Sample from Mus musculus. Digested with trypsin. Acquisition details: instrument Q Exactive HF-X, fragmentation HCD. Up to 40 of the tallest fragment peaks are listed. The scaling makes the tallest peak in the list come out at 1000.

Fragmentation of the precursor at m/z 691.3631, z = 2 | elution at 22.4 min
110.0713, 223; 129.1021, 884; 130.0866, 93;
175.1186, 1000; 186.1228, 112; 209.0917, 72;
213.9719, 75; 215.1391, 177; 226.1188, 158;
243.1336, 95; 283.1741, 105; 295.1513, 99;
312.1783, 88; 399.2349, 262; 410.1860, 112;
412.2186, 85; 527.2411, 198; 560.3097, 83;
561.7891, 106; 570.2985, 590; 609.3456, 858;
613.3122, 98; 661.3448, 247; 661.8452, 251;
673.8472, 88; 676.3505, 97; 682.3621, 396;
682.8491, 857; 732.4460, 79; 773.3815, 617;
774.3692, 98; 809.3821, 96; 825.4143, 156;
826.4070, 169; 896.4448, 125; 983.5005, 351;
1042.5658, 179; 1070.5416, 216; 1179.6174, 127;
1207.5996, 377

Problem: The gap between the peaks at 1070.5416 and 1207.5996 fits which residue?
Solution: Delta = 137.0580; match: histidine (H) (residue mass 137.0589).

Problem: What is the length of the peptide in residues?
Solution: Residue count: 12.

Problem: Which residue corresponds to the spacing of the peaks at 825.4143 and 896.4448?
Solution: The interval measures 71.0305 and matches alanine (A), residue mass 71.0371.

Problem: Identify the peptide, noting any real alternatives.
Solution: IERSASEPSLHR, 99%

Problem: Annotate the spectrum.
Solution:
y1: 175.1186
y2: 312.1783
y5: 609.3456
y7: 825.4143
y8: 896.4448
y9: 983.5005
y10++: 570.2985
b2: 243.1336
b3: 399.2349
b7: 773.3815
b10: 1070.5416
b11: 1207.5996
y2-NH3: 295.1513
y10-NH3++: 561.7891
a2: 215.1391
a11: 1179.6174
prec-H2O++: 682.3621
prec-NH3++: 682.8491
imm H: 110.0713

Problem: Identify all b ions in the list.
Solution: b2, b3, b7, b10 and b11.